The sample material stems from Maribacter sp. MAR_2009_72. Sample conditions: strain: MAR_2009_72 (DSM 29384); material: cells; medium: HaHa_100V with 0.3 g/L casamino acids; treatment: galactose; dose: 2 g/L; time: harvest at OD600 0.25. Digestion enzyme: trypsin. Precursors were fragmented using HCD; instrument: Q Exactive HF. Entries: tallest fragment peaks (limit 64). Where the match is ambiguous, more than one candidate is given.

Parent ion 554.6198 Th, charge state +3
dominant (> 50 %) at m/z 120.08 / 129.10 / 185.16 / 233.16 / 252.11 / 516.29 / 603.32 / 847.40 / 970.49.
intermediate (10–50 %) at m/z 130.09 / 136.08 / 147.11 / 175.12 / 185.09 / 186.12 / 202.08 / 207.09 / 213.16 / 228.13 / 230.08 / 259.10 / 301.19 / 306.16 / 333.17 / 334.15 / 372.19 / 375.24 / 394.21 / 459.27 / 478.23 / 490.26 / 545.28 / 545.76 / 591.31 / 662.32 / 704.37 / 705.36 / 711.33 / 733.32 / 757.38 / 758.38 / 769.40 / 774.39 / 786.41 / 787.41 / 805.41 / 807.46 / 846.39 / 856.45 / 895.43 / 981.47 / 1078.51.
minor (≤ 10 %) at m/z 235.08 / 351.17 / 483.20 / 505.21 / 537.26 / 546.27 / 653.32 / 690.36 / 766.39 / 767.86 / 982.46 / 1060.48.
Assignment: VINSGLSGETTSGGLNR (prob. 99%)
PTMs: none | Precursor error: -0.3 ppm | Share of listed intensity explained: 34%
Identified fragments: y1 175.12; y4 459.27; y5 516.29; y6 603.32; y7 704.37; y8 805.41; y11 1078.51; b2 213.16; y8-H2O 787.41; y8-H2O^2 394.21; a2 185.16; int. SGG 202.08; int. GGL 228.13; int. NSG 259.10; int. INSG 372.19